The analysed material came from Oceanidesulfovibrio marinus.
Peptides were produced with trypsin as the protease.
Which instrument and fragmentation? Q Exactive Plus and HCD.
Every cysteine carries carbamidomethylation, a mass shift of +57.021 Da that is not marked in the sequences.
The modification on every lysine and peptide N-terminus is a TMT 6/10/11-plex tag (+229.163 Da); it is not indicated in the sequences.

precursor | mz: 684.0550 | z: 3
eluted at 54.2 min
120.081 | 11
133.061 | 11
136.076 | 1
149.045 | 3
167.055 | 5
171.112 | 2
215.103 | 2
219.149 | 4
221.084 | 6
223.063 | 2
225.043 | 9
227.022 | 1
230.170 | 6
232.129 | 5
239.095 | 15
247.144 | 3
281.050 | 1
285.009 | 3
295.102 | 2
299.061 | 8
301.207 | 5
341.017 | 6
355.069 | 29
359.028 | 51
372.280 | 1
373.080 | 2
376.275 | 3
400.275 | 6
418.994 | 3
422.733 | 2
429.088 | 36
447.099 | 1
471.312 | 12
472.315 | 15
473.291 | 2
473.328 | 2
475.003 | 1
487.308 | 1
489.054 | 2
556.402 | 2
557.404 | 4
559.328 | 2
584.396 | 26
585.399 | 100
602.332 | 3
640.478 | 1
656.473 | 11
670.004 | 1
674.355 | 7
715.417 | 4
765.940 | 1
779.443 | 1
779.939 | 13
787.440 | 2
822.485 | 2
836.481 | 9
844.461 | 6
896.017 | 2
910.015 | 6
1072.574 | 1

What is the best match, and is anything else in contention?
TLDDLGLDKELFVN (99%)

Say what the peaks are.
imm. F (120.08) | y1 (133.06) | y2-NH3 (215.10) | tag ion (230.17) | y2 (232.13) | b3 (559.33) | b4 (674.36) | b9 2+ (715.42) | b10 2+ (779.94) | b5 (787.44) | b11 2+ (836.48) | b6 (844.46) | b12 2+ (910.02) | b8 (1072.57)

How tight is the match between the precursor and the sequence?
The computed m/z is 684.0539; the error is therefore +1.6 ppm.